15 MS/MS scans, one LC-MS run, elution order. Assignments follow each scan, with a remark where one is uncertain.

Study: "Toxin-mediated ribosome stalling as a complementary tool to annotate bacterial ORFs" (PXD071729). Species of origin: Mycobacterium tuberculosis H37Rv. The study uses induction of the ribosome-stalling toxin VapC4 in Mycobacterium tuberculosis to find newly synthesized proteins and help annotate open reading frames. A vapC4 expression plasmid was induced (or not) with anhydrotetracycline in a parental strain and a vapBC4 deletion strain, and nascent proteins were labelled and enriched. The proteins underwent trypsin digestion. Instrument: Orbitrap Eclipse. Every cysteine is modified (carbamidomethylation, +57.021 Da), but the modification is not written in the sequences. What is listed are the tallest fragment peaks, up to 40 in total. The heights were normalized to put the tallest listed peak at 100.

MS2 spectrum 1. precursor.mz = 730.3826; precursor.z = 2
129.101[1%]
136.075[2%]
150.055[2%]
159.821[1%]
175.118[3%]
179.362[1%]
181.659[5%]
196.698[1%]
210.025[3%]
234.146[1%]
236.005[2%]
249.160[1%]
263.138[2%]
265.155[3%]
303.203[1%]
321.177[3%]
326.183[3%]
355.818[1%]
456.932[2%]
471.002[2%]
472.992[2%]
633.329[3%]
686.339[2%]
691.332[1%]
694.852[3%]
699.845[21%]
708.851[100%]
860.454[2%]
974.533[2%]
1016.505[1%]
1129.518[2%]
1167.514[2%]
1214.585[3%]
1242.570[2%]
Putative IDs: not identified

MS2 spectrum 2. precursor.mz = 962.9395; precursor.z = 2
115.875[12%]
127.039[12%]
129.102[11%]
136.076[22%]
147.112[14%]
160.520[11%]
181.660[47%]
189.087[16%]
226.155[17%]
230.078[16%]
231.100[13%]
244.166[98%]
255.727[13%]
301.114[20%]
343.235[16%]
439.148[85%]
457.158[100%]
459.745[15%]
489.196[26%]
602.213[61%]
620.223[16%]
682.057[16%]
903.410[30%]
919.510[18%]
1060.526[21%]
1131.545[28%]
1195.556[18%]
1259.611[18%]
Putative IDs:
1. STANDIQANM[Oxidation]EQAM[Oxidation]GIAK | 60%
Ions assigned:
147.112: y1 +K
1195.556: y11
189.087: b2 +ST
489.196: b5 +AND
129.102: y1-H2O
1131.545: y11-CH4SO
1259.611: y12-CH4SO

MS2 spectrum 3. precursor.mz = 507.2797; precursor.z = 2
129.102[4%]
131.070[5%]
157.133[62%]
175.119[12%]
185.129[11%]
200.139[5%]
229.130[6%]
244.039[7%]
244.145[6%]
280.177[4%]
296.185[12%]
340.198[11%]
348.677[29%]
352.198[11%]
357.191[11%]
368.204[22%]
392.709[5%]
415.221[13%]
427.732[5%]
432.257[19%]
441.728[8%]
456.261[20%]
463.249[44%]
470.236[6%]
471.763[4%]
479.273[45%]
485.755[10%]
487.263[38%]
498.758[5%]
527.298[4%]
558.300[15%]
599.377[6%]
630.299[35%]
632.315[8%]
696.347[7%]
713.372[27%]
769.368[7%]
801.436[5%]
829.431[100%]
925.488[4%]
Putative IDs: none found

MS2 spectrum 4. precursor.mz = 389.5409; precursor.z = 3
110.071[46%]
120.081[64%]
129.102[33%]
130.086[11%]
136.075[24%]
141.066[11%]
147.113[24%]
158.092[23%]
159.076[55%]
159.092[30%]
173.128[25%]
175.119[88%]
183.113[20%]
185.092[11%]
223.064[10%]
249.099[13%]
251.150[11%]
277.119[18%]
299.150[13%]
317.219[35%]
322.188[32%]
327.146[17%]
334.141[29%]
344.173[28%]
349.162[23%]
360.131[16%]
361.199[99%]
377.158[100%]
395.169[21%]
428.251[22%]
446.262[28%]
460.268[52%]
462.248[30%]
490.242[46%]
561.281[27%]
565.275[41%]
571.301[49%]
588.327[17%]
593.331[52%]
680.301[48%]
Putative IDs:
1. EQHLAQVWR | 99%
Mods: none
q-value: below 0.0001
Ions assigned:
175.119: y1 +R
361.199: y2 +W
460.268: y3 +V
588.327: y4 +Q
395.169: b3 +EQH
158.092: y1-NH3
344.173: y2-NH3
571.301: y4-NH3
377.158: b3-H2O
490.242: b4-H2O
561.281: b5-H2O
251.150: internal HL
322.188: internal HLA
110.071: immonium H
159.092: immonium W
Likely co-fragmented peptide: DAFEGLK [z=2] - y1 147.113, y3 317.219, b3 334.141, y4 446.262, y5 593.331

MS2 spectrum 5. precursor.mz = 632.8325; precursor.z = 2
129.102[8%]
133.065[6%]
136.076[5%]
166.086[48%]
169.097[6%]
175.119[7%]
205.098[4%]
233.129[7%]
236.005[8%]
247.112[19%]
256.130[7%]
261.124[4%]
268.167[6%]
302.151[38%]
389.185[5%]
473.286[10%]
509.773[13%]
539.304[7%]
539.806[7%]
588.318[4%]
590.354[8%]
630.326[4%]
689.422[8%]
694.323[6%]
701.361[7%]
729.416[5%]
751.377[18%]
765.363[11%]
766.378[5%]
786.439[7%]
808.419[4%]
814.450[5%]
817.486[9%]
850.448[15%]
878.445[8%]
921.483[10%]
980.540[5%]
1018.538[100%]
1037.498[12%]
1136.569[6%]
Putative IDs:
1. TTALLAGM[Oxidation]DSIR | 90%
Mods: oxidation on M8
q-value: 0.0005
Ions assigned:
175.119: y1 +R
694.323: y6
765.363: y7 +A
878.445: y8 +L
701.361: y7-CH4SO
256.130: b3-H2O
Likely co-fragmented peptide: VM[Oxidation]PAVYDLANR [z=2] - b2 247.112, y4 473.286, y6 751.377, y7 850.448, y8 921.483, y9 1018.538

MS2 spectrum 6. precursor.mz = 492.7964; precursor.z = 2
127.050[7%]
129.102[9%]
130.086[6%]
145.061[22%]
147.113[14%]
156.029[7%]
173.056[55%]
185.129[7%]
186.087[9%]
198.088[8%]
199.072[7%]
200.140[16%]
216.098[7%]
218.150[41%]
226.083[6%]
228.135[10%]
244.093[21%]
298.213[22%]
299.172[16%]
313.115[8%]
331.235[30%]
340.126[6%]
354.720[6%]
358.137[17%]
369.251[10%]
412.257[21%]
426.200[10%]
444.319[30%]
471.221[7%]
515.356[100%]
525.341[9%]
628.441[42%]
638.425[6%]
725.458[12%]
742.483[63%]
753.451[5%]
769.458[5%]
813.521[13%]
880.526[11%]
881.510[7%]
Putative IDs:
1. KSPGLDLVR | 50%
2. AGGALLVVER | 5%
More than one sequence is compatible with the scan.
Ions assigned (first sequence):
769.458: y7
Likely co-fragmented peptide: DGANIALIAK [z=2] - y1 147.113, b2 173.056, y2 218.150, b3 244.093, y3 331.235, b4 358.137, y4 444.319, b5 471.221, y5 515.356, y6 628.441, y7 742.483, y8 813.521

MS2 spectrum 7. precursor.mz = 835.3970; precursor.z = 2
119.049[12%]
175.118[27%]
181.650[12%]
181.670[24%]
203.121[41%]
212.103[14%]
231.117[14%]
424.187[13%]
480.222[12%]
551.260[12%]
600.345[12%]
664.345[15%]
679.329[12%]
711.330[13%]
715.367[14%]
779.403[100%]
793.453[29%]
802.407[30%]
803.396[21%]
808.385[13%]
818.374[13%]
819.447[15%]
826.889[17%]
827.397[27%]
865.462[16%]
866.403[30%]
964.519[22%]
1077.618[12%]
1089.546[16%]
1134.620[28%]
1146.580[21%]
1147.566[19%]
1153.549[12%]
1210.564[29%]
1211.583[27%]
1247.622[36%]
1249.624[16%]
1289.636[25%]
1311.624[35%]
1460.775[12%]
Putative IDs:
1. MVQTGSSLSDLASAM[Oxidation]R | 99%
Mods: oxidation on M15
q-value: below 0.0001
Ions assigned:
175.118: y1 +R
480.222: y4 +SAM[Oxidation]
551.260: y5 +A
664.345: y6 +L
866.403: y8 +SD
1153.549: y11 +SSL
1210.564: y12 +G
1311.624: y13 +T
231.117: b2 +MV
600.345: y6-CH4SO
802.407: y8-CH4SO
1089.546: y11-CH4SO
1146.580: y12-CH4SO
1247.622: y13-CH4SO
711.330: y14-H2O++
203.121: a2
803.396: parent-CH4SO++
826.889: parent-NH3++
827.397: parent-NH3++ isotope

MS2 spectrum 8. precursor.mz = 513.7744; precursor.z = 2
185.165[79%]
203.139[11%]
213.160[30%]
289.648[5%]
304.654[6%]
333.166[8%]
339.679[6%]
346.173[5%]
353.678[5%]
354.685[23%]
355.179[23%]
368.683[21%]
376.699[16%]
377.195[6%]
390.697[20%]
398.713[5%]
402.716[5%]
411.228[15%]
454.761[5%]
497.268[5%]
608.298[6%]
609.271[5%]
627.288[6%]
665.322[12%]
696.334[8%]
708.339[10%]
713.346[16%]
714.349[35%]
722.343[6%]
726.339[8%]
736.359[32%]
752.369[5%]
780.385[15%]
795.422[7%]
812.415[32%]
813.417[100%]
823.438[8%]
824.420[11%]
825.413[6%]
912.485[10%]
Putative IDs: no reliable match

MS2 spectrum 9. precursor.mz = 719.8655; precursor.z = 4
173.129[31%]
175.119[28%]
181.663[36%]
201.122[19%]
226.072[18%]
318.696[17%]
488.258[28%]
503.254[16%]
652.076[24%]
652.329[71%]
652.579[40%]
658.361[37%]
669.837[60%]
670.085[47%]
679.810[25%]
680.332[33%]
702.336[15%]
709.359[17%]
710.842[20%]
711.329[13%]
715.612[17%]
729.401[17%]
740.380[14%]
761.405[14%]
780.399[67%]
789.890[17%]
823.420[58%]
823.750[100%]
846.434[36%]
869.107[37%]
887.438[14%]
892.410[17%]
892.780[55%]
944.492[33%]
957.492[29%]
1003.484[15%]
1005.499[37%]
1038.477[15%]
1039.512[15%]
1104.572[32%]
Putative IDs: no peptide assigned
A peptide near this m/z would explain some peaks: VSAEHGVPDIVVNNAGIGQAGR [z=3] - y1 175.119, y5 488.258, y7 658.361, b7 680.332, y8 729.401, b9 892.410, y10 957.492, b10 1005.499, b11 1104.572

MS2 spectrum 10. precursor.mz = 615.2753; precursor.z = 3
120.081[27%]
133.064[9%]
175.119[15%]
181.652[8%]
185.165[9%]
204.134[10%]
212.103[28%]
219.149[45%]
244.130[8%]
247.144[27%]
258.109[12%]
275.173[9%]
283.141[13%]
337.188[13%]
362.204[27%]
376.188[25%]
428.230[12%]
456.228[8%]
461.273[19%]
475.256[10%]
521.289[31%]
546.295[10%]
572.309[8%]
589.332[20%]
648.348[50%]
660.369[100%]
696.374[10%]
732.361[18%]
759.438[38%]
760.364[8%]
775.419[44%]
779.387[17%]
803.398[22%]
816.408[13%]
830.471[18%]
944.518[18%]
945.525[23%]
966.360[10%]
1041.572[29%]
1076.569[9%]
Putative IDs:
1. FCGAEGTENVMPASAFR | 90%
Mods: only the fixed ones
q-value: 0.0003
Ions assigned:
175.119: y1 +R
648.348: y6
779.387: y7 +M
966.360: b9
120.081: immonium F
Likely co-fragmented peptide: FVEVAADAPNAVAQVSAGK [z=3] - y2 204.134, b2 247.144, y3 275.173, y4 362.204, b3 376.188, y5 461.273, b4 475.256, b5 546.295, y6 589.332, y7 660.369, b7 732.361, y8 759.438, b8 803.398, y9 830.471, y10 944.518, y11 1041.572

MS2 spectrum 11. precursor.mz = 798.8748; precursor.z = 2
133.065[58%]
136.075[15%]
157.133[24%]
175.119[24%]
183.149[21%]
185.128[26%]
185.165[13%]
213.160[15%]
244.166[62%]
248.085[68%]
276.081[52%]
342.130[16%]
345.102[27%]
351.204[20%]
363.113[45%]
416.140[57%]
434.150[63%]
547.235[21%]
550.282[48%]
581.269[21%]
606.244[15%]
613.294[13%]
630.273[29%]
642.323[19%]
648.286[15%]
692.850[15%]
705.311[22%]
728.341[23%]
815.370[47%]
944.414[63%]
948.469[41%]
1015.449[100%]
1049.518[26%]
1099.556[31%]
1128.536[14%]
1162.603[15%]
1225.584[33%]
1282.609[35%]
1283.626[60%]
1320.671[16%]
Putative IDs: unidentified
A peptide near this m/z would explain some peaks: LAEGPIAESFGYADR [z=2] - y1 175.119, b2 185.128, y5 581.269, y6 728.341, y7 815.370, y8 944.414, y9 1015.449, y10 1128.536, y11 1225.584, y12 1282.609

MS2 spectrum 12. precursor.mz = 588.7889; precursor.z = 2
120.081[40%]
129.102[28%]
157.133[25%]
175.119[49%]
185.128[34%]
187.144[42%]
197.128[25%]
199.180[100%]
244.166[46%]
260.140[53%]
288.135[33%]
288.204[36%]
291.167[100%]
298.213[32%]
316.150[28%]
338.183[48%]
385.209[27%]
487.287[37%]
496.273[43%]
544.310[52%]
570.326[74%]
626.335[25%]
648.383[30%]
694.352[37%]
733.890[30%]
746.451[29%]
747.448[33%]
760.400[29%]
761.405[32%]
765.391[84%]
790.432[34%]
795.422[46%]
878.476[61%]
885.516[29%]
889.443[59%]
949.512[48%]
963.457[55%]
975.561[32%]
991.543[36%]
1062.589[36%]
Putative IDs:
1. TWELGEGWAK | 60%
Ions assigned:
760.400: y7
889.443: y8 +E
288.135: b2 +TW
129.102: y1-H2O
260.140: a2

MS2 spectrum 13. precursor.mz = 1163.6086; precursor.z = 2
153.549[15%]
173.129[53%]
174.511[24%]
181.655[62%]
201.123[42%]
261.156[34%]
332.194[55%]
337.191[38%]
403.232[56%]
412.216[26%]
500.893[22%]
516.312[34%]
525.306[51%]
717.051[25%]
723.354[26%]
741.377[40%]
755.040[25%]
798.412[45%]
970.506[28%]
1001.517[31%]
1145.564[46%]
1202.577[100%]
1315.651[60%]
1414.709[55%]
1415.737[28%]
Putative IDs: not identified
A peptide near this m/z would explain some peaks: TVADPGSLGIVLGGSGNGEQIAANK [z=2] - b2 201.123, y2 261.156, y3 332.194, y4 403.232, y5 516.312, b8 741.377, y13 1202.577

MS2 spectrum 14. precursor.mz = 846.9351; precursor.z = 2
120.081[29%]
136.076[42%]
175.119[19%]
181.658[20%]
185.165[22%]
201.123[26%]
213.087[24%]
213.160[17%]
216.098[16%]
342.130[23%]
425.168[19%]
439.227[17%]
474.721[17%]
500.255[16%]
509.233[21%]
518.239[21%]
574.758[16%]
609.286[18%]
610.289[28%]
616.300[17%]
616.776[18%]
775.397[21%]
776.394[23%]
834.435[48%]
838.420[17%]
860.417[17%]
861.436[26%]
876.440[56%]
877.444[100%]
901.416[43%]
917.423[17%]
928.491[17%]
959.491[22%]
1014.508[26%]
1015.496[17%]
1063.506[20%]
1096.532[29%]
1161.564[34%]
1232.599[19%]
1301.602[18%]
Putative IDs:
1. VLTFAFISNEAGPNGR | 85%
Mods: none
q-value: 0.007
Ions assigned:
175.119: y1 +R
500.255: y5
901.416: y9
1014.508: y10 +I
1161.564: y11 +F
1232.599: y12 +A
213.160: b2 +VL
185.165: a2
838.420: parent-NH3++
120.081: immonium F

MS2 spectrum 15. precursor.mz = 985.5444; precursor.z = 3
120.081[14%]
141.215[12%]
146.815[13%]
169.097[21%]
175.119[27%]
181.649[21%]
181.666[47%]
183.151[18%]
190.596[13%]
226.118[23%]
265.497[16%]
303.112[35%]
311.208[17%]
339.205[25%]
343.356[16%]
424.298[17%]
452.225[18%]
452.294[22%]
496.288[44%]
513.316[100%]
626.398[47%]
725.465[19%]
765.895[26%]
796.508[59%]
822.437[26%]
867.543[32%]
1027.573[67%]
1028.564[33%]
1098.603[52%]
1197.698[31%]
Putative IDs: unidentified